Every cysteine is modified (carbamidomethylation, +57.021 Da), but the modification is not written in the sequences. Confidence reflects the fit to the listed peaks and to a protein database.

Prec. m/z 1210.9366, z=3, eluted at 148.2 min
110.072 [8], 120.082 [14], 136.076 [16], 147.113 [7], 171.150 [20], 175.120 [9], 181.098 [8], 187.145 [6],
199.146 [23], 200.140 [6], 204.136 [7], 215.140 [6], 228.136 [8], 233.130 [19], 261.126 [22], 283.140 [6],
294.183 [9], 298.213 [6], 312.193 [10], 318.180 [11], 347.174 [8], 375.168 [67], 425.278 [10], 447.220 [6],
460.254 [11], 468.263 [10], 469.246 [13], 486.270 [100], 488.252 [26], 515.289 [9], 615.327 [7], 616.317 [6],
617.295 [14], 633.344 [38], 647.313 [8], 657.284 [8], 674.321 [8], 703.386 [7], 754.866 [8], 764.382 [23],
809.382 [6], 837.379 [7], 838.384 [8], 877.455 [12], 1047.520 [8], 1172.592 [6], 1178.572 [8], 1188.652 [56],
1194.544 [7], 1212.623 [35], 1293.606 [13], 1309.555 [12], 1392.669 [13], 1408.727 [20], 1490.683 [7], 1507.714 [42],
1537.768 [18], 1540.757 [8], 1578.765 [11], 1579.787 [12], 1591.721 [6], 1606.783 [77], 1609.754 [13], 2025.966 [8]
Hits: {"VVVADIDHTNNDVDVPYNIEGYPTLLMFPANGK": "very strong"}
Modified residues: none | Calculated monoisotopic mass: 3629.7712 Da | Precursor mass error: +4.6 ppm | Intensity explained: 78% | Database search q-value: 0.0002 | Source protein: protein disulfide-isomerase (PDI1, A0A1D8PR99) | Protein positions: 448-480 | Taxon: Candida albicans
Fragment annotation: imm(H) = 110.072; imm(F) = 120.082; imm(Y) = 136.076; y1+ = 147.113; a2+ = 171.150; int(TL-CO) = 187.145; b2+ = 199.146; int(NI-CO) = 200.140; y2+ = 204.136; int(TL) = 215.140; int(NI) = 228.136; int(PY-CO) = 233.130; int(PY) = 261.126; int(PAN) = 283.140; int(PTL-H2O) = 294.183; b3+ = 298.213; int(PTL) = 312.193; y3+ = 318.180; int(PYN) = 375.168; int(PTLL) = 425.278; y5-NH3+ = 469.246; y5+ = 486.270; int(PYNI) = 488.252; y6-NH3+ = 616.317; int(PYNIE) = 617.295; y6+ = 633.344; b12++ = 647.313; int(PYNIEG) = 674.321; int(PTLLMF) = 703.386; y7+ = 764.382; y8+ = 877.455; b19++ = 1047.520; b11+ = 1178.572; y11+ = 1188.652; b12+ = 1293.606; b13+ = 1392.669; y13+ = 1408.727; b14-NH3+ = 1490.683; b14+ = 1507.714; y14+ = 1537.768; b15+ = 1606.783

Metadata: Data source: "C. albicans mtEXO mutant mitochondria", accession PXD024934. Organism of origin: Candida albicans. Recorded for this sample: material: isolated mitochondria; extract: FASP trypsin digest. The enzyme used for digestion was trypsin. Measured on LTQ Orbitrap Elite (HCD).